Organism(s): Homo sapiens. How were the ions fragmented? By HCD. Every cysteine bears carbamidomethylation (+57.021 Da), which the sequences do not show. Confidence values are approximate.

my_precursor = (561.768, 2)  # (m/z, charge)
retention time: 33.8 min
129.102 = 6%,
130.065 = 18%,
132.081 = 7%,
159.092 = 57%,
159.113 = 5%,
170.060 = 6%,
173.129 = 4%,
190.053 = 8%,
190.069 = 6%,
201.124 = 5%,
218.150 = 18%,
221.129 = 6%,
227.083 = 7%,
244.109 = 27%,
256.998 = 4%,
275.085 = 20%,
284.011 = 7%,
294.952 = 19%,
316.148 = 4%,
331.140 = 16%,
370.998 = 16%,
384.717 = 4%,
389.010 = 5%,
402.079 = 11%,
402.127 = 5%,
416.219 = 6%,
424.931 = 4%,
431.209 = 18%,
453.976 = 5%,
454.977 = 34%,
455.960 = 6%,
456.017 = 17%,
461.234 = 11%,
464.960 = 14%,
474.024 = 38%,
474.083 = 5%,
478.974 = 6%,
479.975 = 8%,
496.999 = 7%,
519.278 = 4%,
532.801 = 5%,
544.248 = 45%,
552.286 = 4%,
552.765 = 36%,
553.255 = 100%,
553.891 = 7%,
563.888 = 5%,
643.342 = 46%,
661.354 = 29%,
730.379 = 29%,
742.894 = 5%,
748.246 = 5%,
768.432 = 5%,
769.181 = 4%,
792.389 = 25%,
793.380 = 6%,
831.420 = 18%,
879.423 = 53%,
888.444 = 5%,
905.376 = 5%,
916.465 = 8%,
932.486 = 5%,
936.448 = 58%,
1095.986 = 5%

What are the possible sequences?
WGSMTVNEAK
ID confidence: 0.99

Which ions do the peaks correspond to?
129.102 [y1-H2O] | 159.092 [Imm-W] | 201.124 [y2-NH3] | 218.150 [y2] | 244.109 [b2] | 331.140 [b3] | 431.209 [y8-H2O^2] | 461.234 [y4] | 552.765 [parent-H2O^2] | 553.255 [parent-NH3^2] | 643.342 [y6-H2O] | 661.354 [y6] | 792.389 [y7] | 879.423 [y8] | 905.376 [b8] | 936.448 [y9]